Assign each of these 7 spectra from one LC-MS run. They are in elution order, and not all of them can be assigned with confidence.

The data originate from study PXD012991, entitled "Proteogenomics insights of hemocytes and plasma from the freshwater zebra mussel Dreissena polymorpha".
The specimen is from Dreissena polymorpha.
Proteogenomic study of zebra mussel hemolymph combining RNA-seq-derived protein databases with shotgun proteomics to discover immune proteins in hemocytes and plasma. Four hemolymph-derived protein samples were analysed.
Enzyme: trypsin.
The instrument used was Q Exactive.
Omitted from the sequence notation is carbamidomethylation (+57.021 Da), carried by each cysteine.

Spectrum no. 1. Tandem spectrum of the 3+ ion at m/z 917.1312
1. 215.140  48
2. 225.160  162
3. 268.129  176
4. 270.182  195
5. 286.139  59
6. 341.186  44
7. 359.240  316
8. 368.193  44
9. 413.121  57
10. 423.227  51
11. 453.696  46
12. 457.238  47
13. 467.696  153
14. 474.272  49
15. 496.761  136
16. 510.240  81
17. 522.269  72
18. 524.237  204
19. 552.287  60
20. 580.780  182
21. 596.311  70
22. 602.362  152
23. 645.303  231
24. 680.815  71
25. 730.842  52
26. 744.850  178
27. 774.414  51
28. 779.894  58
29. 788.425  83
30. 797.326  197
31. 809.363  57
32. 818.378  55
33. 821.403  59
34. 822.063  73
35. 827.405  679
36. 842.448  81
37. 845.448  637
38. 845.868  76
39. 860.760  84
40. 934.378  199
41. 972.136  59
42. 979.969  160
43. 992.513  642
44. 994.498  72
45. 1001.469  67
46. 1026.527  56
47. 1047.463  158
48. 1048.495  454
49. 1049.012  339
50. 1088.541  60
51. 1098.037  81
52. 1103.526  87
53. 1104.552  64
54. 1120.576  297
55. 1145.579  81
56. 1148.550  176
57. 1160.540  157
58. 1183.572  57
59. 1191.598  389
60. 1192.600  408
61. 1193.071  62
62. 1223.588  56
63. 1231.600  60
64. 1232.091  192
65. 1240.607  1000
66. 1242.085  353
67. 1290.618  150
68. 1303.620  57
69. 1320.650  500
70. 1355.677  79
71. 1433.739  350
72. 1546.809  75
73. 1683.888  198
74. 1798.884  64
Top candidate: VAVPSTVHCDHLIEAQFGGEKDLAR
Certainty: likely
Marked peaks: y3 (359.240), y4 (474.272), y5 (602.362), y7 (788.425), y8 (845.448), y8^2+ (423.227), y9 (992.513), y9^2+ (496.761), y10 (1120.576), y11 (1191.598), y11^2+ (596.311), y12 (1320.650), y13 (1433.739), y14 (1546.809), y15 (1683.888), y15^2+ (842.448), y16 (1798.884), y17^2+ (979.969), y18^2+ (1048.495), y19^2+ (1098.037), y20^2+ (1148.550), y22^2+ (1240.607), y22^3+ (827.405), b3 (270.182), b14^2+ (779.894), y4-NH3 (457.238), y10-NH3^2+ (552.287), y12-NH3 (1303.620), y21-NH3^2+ (1183.572), y22-H2O^2+ (1231.600), y22-NH3^2+ (1232.091), b19-NH3^2+ (1001.469), int. PST-H2O (268.129), int. PST (286.139), int. HCD (413.121), int. PSTVH (522.269), y11 13C (1192.600)

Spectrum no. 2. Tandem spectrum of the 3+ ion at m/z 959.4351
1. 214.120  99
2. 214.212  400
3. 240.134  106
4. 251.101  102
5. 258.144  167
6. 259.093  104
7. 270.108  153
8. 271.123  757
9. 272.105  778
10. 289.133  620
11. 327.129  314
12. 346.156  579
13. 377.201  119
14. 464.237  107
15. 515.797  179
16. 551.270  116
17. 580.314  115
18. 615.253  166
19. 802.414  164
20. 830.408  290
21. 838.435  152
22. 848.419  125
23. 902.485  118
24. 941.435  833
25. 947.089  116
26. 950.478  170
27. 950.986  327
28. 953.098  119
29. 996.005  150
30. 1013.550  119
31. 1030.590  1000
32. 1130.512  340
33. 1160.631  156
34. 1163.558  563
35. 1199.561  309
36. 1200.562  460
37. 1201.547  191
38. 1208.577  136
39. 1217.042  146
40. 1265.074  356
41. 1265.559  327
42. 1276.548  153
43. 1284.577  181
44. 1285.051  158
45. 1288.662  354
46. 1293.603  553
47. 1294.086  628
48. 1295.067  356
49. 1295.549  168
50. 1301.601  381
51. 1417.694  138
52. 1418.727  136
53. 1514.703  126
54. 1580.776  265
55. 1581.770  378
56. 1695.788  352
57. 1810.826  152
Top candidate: CKGPGDTSNFDDYEEEPLRISSTEK isolated at M+2
Certainty: near certain
Modifications: only the fixed ones
Formula: C120H184N32O48S
Monoisotopic mass: 2873.2661 Da
Intensity explained: 55%
Taxon: Dreissena polymorpha
Marked peaks: y3 (377.201), y4 (464.237), y5 (551.270), y9 (1030.590), y9^2+ (515.797), y10^2+ (580.314), y11 (1288.662), y12 (1417.694), y13 (1580.776), y14 (1695.788), y14^2+ (848.419), y15 (1810.826), y19^2+ (1130.512), y22^2+ (1265.074), y23^2+ (1293.603), b2 (289.133), b3 (346.156), b6 (615.253), y2-H2O (258.144), y9-NH3 (1013.550), y23-H2O^2+ (1284.577), y23-NH3^2+ (1285.051), b2-H2O (271.123), b2-NH3 (272.105), precursor-NH3^3+ (953.098), int. EE (259.093), int. PGD (270.108), int. GPGD (327.129), y13 13C (1581.770)

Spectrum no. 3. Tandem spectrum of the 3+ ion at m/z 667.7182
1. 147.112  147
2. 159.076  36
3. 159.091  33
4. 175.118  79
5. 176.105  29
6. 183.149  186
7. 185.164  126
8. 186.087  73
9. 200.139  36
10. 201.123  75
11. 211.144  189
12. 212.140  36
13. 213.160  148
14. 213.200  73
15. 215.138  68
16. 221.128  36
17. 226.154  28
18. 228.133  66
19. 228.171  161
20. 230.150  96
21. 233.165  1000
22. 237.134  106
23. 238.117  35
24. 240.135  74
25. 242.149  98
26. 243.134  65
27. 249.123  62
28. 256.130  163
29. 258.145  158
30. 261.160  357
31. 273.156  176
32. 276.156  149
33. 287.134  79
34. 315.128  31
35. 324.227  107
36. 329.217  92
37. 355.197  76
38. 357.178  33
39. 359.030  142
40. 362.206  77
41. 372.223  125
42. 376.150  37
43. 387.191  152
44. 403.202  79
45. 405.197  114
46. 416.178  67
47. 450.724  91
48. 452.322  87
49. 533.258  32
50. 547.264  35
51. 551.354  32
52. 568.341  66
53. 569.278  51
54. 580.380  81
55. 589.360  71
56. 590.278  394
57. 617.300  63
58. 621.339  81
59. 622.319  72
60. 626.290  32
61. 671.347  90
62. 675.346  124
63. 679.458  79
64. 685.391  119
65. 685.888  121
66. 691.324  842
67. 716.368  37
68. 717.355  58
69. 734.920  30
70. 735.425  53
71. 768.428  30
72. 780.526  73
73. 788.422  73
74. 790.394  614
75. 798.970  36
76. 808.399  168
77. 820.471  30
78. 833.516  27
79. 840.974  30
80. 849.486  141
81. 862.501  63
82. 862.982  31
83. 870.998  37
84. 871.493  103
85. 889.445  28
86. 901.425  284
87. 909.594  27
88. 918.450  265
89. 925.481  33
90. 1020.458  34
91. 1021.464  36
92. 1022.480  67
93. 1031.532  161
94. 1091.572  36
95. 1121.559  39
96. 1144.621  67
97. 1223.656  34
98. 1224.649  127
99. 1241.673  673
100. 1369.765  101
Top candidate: LFTK[Carbamyl]VKPLLQVTGQEEK
Certainty: very likely
Modifications: carbamylation on K4
Formula: C91H153N23O27
Monoisotopic mass: 2000.1306 Da
Intensity explained: 69%
Taxon: Dreissena polymorpha
Marked peaks: y1 (147.112), y2 (276.156), y3 (405.197), y4 (533.258), y5 (590.278), y6 (691.324), y7 (790.394), y8 (918.450), y9 (1031.532), y10 (1144.621), y11 (1241.673), y11^2+ (621.339), y12 (1369.765), y12^2+ (685.391), y13^2+ (734.920), y14^2+ (820.471), y15^2+ (870.998), b2 (261.160), b3 (362.206), b14^2+ (798.970), y2-H2O (258.145), y3-H2O (387.191), y8-NH3 (901.425), y8-H2O^2+ (450.724), y11-H2O (1223.656), y11-NH3 (1224.649), b6-NH3^2+ (372.223), a2 (233.165), int. TG (159.076), int. PL-CO (183.149), int. GQ (186.087), int. QV-CO (200.139), int. VT (201.123), int. PL (211.144), int. FT-CO (221.128), int. KP (226.154), int. QV (228.133), int. VK (228.171), int. LQ (242.149), int. FT (249.123), int. TK[Carbamyl] (273.156), int. TGQ (287.134), int. GQE (315.128), int. PLL (324.227), int. TGQE (416.178), int. KPLL (452.322), int. PLLQV (551.354), y12^2+ 13C (685.888)

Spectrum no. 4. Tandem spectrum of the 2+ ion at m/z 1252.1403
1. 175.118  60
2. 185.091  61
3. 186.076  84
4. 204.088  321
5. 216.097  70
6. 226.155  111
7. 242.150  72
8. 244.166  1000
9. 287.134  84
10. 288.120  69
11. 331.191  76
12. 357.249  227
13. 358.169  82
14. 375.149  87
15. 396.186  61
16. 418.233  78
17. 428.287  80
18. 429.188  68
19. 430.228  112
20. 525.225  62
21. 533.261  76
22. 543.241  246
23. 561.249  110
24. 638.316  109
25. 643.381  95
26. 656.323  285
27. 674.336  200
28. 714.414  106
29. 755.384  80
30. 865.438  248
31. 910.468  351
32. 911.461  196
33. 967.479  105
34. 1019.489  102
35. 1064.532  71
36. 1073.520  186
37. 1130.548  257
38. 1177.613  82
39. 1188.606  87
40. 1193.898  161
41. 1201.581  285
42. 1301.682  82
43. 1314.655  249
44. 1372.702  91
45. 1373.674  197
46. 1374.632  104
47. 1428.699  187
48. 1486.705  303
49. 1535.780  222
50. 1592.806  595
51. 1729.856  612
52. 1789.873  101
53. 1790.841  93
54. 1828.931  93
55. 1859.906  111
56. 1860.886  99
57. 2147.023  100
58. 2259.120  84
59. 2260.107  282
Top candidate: SSAESVLVHGYALNCTVASQALPK isolated at M+1
Certainty: near certain
Modifications: only the fixed ones
Formula: C108H176N30O36S
Monoisotopic mass: 2501.2584 Da
Intensity explained: 72%
Taxon: Dreissena polymorpha
Marked peaks: y2 (244.166), y3 (357.249), y4 (428.287), y6 (643.381), y7 (714.414), y11 (1188.606), y12 (1301.682), y13 (1372.702), y14 (1535.780), y15 (1592.806), y16 (1729.856), y16^2+ (865.438), y17 (1828.931), b4 (375.149), b6 (561.249), b7 (674.336), b9 (910.468), b10 (967.479), b11 (1130.548), b12 (1201.581), b13 (1314.655), b14 (1428.699), b18 (1859.906), b21^2+ (1073.520), b22 (2259.120), y2-H2O (226.155), b6-H2O (543.241), b7-H2O (656.323), b8-H2O (755.384), int. SQ (216.097), int. ASQ (287.134), int. SAE (288.120), int. ASQA (358.169), int. HGYA (429.188), b22 13C (2260.107)

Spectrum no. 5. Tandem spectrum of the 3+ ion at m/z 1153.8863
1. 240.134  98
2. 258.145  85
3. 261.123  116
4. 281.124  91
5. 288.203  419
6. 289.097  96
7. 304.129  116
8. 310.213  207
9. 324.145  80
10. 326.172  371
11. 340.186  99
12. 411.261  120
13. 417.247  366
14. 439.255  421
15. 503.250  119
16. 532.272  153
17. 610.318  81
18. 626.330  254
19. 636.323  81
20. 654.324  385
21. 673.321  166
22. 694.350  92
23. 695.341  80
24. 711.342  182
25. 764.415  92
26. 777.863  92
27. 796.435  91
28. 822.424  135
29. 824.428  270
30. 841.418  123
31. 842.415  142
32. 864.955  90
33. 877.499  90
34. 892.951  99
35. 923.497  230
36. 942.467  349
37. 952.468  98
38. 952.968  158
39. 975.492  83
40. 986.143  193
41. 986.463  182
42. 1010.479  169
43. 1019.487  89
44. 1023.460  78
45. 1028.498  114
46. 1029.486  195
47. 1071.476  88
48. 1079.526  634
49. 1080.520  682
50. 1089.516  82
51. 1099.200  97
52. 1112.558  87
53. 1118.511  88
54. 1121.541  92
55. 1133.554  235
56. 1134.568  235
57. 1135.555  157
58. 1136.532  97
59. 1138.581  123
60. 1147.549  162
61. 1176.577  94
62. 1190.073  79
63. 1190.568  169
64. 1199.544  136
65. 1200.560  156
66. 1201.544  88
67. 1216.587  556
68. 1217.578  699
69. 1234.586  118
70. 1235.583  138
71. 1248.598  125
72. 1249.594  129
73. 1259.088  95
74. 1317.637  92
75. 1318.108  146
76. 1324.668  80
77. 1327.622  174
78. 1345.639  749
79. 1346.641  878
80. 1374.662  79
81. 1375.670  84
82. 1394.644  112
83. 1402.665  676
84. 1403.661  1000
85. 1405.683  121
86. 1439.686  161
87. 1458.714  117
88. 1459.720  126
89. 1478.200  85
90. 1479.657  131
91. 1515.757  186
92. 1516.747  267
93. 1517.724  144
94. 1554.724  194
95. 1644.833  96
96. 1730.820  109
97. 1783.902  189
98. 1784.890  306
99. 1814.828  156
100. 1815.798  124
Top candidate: YPIE[Methyl]HGIVSNW[Oxidation]DDMEKIWHHTFYNELR
Certainty: toss-up
Lower-ranked matches: YPIE[Methyl]HGIVSNWDDM[Oxidation]EKIWHHTFYNELR, long shot
The site of the modification is ambiguous.
Taxon: Dreissena polymorpha
Marked peaks, taking the likeliest candidate: y2 (288.203), y3 (417.247), y5 (694.350), y6 (841.418), y7 (942.467), y8 (1079.526), y9 (1216.587), y10 (1402.665), y11 (1515.757), y12^2+ (822.424), y14^2+ (952.468), y22^2+ (1403.661), b2 (261.123), b5 (654.324), b6 (711.342), b7 (824.428), b8 (923.497), b17^2+ (1029.486), y22-H2O^2+ (1394.644), a5 (626.330), a7 (796.435), y14^2+ 13C (952.968), y8 13C (1080.520)

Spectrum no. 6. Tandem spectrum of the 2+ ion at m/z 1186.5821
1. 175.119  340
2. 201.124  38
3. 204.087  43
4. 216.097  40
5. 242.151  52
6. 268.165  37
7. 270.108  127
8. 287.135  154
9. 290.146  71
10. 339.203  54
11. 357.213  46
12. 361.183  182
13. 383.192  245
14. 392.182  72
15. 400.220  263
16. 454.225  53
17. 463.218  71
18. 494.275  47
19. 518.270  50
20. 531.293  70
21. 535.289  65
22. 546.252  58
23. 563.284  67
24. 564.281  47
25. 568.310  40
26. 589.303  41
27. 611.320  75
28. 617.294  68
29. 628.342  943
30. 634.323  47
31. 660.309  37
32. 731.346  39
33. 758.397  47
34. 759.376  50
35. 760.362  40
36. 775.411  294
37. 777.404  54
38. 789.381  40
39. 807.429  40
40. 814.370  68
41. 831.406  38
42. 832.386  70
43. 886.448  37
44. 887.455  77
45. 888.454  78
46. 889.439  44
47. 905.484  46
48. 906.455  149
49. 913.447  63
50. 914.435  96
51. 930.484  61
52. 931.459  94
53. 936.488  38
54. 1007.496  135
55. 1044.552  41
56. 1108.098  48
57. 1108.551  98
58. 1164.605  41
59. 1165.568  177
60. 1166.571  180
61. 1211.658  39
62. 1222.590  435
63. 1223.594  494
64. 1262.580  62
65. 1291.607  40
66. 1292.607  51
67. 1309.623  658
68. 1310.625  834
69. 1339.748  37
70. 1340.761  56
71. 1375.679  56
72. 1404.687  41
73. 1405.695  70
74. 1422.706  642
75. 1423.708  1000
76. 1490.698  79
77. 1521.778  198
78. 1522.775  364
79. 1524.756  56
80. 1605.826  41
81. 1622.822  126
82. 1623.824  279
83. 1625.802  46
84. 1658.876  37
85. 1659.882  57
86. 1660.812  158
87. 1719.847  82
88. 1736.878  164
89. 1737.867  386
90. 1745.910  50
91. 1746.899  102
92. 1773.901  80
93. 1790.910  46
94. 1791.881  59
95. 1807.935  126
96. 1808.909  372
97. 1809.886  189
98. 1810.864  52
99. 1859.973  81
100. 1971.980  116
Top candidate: K[Carbamyl]DLYANTVLSGGSTM[Oxidation]FPGIADR
Certainty: toss-up
Marked peaks: y1 (175.119), y2 (290.146), y3 (361.183), y5 (531.293), y6 (628.342), y7 (775.411), y18 (1809.886), b2 (287.135), b3 (400.220), b4 (563.284), b5 (634.323), y6-NH3 (611.320), y18-H2O (1791.881), b2-NH3 (270.108), b3-NH3 (383.192), b4-NH3 (546.252), b5-NH3 (617.294), b7-H2O (831.406), b7-NH3 (832.386), b8-NH3 (931.459), a4 (535.289), int. GIA (242.151), int. PGI (268.165), int. PGIA (339.203), int. VLSG (357.213), int. DLY (392.182), int. DLYA (463.218)

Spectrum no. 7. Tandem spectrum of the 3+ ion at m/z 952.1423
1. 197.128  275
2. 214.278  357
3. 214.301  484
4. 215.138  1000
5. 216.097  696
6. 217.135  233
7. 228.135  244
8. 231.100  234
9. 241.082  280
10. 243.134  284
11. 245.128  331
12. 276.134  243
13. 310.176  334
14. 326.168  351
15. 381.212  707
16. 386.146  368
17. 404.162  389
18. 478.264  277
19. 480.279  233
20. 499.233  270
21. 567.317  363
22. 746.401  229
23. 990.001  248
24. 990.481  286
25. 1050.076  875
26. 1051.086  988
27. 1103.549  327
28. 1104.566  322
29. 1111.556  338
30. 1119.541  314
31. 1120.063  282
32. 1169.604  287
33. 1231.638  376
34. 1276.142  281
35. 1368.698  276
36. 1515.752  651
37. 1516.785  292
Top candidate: GMNTLVQMVDELSNEERNLLSVAYK isolated at M+1
Certainty: very likely
Modifications: none
Formula: C121H201N33O42S2
Monoisotopic mass: 2852.4048 Da
Intensity explained: 24%
Taxon: Dreissena polymorpha
Marked peaks: y2 (310.176), y3 (381.212), y4 (480.279), y5 (567.317), y17^2+ (990.001), y19^2+ (1119.541), y22^2+ (1276.142), b4 (404.162), b4-H2O (386.146), b5-H2O (499.233)